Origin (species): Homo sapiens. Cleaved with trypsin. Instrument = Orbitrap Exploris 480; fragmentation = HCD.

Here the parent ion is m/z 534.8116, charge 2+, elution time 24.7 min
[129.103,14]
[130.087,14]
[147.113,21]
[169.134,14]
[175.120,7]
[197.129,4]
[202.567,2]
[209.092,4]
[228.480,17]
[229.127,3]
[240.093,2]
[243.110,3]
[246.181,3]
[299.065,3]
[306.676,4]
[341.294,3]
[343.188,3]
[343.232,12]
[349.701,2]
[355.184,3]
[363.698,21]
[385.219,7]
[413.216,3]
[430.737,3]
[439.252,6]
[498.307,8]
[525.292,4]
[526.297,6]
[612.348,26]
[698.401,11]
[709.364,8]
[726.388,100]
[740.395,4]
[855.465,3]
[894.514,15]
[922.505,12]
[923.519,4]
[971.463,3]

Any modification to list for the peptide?
None to report.

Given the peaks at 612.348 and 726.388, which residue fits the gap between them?
It works out to 114.040, which fits asparagine (N) (residue mass 114.043).

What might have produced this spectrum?
#1 REVLNNPVK [99%]

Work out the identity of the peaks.
726.388 is b6; 612.348 is b5; 363.698 is b6 2+; 147.113 is y1; 894.514 is a8; 130.087 is y1-NH3; 129.103 is y1-H2O; 169.134 is internal PV-CO; 922.505 is b8; 343.232 is y3; 498.307 is b4; 709.364 is b6-NH3; 385.219 is b3; 526.297 is precursor-NH3 2+; 306.676 is b5 2+; 197.129 is internal PV; 355.184 is b6-NH3 2+; 246.181 is y2

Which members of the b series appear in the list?
b3, b4, b5, b6 and b8.

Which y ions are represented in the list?
y1, y2 and y3.

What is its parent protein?
Pre-mRNA-splicing factor CWC25 homolog (CWC25, Q9NXE8), residues 151 to 159.

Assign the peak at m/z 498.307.
m/z 498.307 is labelled b4, which refers to the first 4 residues (REVL), charge 1+.